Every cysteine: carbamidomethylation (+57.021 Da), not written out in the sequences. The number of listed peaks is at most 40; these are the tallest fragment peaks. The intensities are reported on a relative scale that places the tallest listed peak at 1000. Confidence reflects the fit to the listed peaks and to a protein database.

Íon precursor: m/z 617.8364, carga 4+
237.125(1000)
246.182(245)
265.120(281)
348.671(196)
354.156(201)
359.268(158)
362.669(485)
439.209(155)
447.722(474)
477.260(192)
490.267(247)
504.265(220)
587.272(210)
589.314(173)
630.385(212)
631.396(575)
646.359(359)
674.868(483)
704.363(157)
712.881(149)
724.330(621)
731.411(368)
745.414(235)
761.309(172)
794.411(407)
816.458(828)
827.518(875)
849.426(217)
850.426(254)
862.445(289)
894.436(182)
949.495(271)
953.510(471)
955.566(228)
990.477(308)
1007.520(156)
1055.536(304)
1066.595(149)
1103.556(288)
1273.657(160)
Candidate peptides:
  KAEEEHLGILGPQLHADVGDIVK 99%
Mods: none; Chemical formula: C109H178N30O35; Precursor mass error: +3.8 ppm; Intensity explained: 53%; Backbone bonds with an ion: 13 of 22; Measured neutral mass: 2467.316 Da
Peak identities: 246.18: y2+, 354.16: b6-NH3++, 359.27: y3+, 362.67: b6++, 439.21: b8-NH3++, 447.72: b8++, 477.26: y9++, 504.27: b9++, 587.27: b5+, 589.31: b11++, 630.39: y6+, 646.36: y12++, 674.87: y13++, 724.33: b6+, 731.41: y14++, 745.41: y7+, 816.46: y8+, 894.44: b8+, 953.51: y9+, 1007.52: b9+, 1055.54: b20++, 1066.60: y10+

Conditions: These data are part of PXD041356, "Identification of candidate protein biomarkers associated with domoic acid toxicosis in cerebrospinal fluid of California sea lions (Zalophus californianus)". Organism(s): Zalophus californianus. Sample conditions: material: cerebrospinal fluid; setting: stranded animals in rehabilitation, collected post-mortem. The enzyme used for digestion was trypsin. Measurements were performed with Orbitrap Fusion Lumos as the instrument.